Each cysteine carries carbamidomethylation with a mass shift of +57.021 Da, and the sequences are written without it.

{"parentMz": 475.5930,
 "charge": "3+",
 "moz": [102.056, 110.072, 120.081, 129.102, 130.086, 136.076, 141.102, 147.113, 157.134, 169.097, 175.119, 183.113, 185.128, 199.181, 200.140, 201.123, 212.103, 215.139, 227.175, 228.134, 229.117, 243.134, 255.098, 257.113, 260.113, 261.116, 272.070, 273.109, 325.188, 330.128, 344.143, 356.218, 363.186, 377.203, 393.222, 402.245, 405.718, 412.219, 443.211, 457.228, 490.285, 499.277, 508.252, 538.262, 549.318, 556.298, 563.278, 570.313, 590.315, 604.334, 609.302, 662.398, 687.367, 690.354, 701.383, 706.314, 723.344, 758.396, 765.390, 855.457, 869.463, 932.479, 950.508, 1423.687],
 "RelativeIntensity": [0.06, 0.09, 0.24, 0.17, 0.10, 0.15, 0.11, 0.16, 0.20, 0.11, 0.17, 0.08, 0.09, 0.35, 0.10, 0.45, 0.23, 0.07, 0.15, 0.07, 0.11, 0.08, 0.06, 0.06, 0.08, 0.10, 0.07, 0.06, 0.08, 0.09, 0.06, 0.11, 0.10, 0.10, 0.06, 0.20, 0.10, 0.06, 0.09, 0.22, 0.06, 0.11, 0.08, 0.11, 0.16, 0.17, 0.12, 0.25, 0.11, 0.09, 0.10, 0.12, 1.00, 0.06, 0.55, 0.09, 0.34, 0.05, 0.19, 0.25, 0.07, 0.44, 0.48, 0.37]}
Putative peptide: IIEE[Methyl]APAPNISEK
Certainty: 0.80
Next best: IIE[Methyl]EAPAPNISEK (0.05)
Ion assignments, taking the likeliest candidate: imm E = 102.056, y1-H2O = 129.102, y1-NH3 = 130.086, y1 = 147.113, a2 = 199.181, b2 = 227.175, PNI internal = 325.188, EE[Methyl]A internal = 344.143, b3 = 356.218, y3 = 363.186, PNIS internal = 412.219, IEE[Methyl]A internal = 457.228, b4 = 499.277, b5 = 570.313, y5 = 590.315, y6 = 687.367, y8 = 855.457, b9-NH3 = 932.479

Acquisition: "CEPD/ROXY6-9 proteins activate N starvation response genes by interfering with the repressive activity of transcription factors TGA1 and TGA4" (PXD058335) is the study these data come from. The sample was obtained from Arabidopsis thaliana. Sample conditions: strain: Col-0; material: root; treatment: biotin 150 µM, 1 h; extract: streptavidin pull-down of biotinylated proteins. The protease used was trypsin. The mass spectrometer used for acquisition was Q Exactive HF. These are deconvoluted peaks, so an ion of higher charge, the precursor included, can appear at its 1+ m/z.